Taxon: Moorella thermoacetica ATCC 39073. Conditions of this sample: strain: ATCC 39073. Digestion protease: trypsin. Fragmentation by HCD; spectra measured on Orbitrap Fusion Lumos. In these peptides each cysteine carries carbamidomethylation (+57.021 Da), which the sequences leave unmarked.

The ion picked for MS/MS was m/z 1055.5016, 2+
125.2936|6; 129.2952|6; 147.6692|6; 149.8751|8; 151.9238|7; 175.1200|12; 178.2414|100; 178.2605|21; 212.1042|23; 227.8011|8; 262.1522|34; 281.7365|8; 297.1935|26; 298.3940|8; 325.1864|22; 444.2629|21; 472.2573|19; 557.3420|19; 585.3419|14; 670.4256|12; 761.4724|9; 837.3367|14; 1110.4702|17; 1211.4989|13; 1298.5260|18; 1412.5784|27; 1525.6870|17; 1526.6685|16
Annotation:
ion	m/z
y1+	175.1200
y2+	262.1522
y7+	837.3367
y9+	1110.4702
y10+	1211.4989
y11+	1298.5260
y12+	1412.5784
y13+	1525.6870
b3+	212.1042
b4+	325.1864
b5+	472.2573
b6+	585.3419
a4+	297.1935
a5+	444.2629
Peptide call: PGGIFLLNSTWSAEEMDSR, 0.99
PTMs: none
Elemental formula: C92H140N24O31S
Precursor error: +2.3 ppm
Bond coverage: 11 of 18
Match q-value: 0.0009
Source protein: Pyruvate:ferredoxin oxidoreductase (Moth_0064, Q2RMD6)
Neutral mass: 2108.989 Da
Order not shown by the fragments: P1-G3, W11-S12, A13-D17